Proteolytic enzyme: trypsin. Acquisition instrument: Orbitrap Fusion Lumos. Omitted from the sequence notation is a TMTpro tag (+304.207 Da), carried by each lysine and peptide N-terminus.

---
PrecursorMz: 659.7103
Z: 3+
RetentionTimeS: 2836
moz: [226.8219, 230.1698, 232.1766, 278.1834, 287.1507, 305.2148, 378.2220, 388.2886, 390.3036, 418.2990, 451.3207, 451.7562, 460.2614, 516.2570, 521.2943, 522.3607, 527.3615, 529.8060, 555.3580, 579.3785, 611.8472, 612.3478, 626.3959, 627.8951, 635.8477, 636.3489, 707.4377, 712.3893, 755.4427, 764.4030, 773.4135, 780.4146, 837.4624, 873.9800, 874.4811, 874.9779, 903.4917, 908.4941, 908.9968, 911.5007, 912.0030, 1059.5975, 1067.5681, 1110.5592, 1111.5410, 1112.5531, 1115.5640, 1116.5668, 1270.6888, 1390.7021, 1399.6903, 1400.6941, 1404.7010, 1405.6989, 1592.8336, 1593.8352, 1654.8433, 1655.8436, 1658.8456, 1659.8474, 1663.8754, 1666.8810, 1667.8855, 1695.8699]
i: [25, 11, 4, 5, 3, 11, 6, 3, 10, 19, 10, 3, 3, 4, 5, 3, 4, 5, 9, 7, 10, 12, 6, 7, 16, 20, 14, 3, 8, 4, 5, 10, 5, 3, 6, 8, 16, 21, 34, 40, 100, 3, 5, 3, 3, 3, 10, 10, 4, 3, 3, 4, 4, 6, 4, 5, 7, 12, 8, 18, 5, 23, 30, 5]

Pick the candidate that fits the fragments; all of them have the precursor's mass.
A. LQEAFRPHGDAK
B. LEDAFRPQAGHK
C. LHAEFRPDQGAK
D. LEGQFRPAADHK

LHAEFRPDQGAK (C). Matched b and y ions stand at 4 for A, 3 for B, 17 for C and 3 for D.

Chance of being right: 0.99
Identified fragments: 451.3207 -> y_1, 522.3607 -> y_2, 579.3785 -> y_3, 707.4377 -> y_4, 460.2614 -> y_6++, 611.8472 -> y_8++, 780.4146 -> y_11++, 418.2990 -> b_1, 555.3580 -> b_2, 278.1834 -> b_2++, 626.3959 -> b_3, 755.4427 -> b_4, 378.2220 -> b_4++, 451.7562 -> b_5++, 529.8060 -> b_6++, 1270.6888 -> b_8, 635.8477 -> b_8++, 521.2943 -> b_6-NH3++, 390.3036 -> a_1, 527.3615 -> a_2, 516.2570 -> int. FRPD, 305.2148 -> intact tag, 612.3478 -> y_8++ M+1, 636.3489 -> b_8++ M+1